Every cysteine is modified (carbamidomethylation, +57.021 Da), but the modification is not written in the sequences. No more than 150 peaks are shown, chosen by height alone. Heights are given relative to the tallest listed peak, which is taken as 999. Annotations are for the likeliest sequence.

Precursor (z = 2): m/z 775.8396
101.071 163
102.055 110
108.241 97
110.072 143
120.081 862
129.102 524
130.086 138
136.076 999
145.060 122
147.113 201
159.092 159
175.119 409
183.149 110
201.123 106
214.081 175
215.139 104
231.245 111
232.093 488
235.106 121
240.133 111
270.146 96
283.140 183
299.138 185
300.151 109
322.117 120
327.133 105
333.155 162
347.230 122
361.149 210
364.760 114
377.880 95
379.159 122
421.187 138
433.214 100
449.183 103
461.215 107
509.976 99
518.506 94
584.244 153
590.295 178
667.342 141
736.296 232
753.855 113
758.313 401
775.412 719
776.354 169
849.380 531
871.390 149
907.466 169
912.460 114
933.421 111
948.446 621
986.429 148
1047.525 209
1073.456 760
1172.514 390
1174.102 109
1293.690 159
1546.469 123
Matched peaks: 120.081 (immonium F), 129.102 (y1-H2O), 130.086 (y1-NH3), 136.076 (immonium Y), 145.060 (b2), 147.113 (y1), 201.123 (internal LS), 214.081 (b3-H2O), 232.093 (b3), 235.106 (internal SF), 361.149 (b4-H2O), 379.159 (b4), 421.187 (y3), 584.244 (y4), 758.313 (y6), 871.390 (y7), 986.429 (y8), 1073.456 (y9), 1172.514 (y10)
Best hit: SGSFVSDLSSYCNK (prob. 0.99)
Modified residues: only the fixed ones
Calculated monoisotopic mass: 1549.6719 Da
Precursor mass error: -4.7 ppm
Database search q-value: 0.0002
Residues whose order the peaks leave open: S1-G2, C12-N13

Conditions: The sample material stems from Homo sapiens. Conditions of this sample: material: tumor tissue; clinical group: adamantinomatous craniopharyngioma. Protease for the digest: trypsin. MS instrument: Q Exactive Plus | fragmentation: HCD.